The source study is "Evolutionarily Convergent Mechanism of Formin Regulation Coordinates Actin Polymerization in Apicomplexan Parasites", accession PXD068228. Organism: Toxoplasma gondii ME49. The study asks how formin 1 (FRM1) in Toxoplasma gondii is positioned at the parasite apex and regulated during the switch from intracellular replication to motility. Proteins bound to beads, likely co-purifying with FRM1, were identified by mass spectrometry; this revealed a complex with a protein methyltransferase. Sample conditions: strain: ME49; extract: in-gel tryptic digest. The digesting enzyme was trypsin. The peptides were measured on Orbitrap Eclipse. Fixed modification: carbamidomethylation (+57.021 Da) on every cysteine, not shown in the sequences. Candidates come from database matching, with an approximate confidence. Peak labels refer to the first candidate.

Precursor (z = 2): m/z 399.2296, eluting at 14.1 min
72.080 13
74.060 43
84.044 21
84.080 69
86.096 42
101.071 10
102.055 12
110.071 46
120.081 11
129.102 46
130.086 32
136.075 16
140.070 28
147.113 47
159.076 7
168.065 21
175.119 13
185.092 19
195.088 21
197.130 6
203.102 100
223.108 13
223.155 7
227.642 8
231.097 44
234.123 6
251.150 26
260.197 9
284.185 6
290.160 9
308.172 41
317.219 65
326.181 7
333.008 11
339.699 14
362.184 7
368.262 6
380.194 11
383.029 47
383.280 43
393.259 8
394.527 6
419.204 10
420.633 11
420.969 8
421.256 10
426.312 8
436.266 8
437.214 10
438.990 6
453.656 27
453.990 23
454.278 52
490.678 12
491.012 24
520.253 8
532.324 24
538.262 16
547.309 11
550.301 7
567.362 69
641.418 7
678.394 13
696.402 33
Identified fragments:
y(1)	147.113
y(2)	260.197
y(3)	317.219
y(4)	454.278
y(4)(2+)	227.642
y(5)	567.362
y(5)(2+)	284.185
y(6)	696.402
b(2)	231.097
b(5)	538.262
b(6)(2+)	326.181
y(1)-H2O	129.102
y(1)-NH3	130.086
y(4)-H2O	436.266
y(6)-H2O	678.394
y(6)-H2O(2+)	339.699
b(5)-H2O	520.253
a(1)	74.060
a(2)	203.102
internal HG	195.088
internal LH-CO	223.155
internal LH	251.150
internal LHG	308.172
internal ELH-H2O	362.184
internal ELH	380.194
internal LHGL	421.256
internal ELHG	437.214
imm E-H2O	84.044
imm K-NH3	84.080
imm L/I	86.096
imm E	102.055
imm H	110.071
Proposed sequence: TELHGLK
Est. probability: 0.99
Molecular formula: C35H60N10O11
Precursor mass error: +0.4 ppm
Matched intensity: 67%
Bond coverage: 6 of 6
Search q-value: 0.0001
Protein: Lectin family protein (TGME49_258950, S8F149)
Taxon: Toxoplasma gondii
Measured neutral mass: 796.445 Da
Order not fixed by the main ion series: none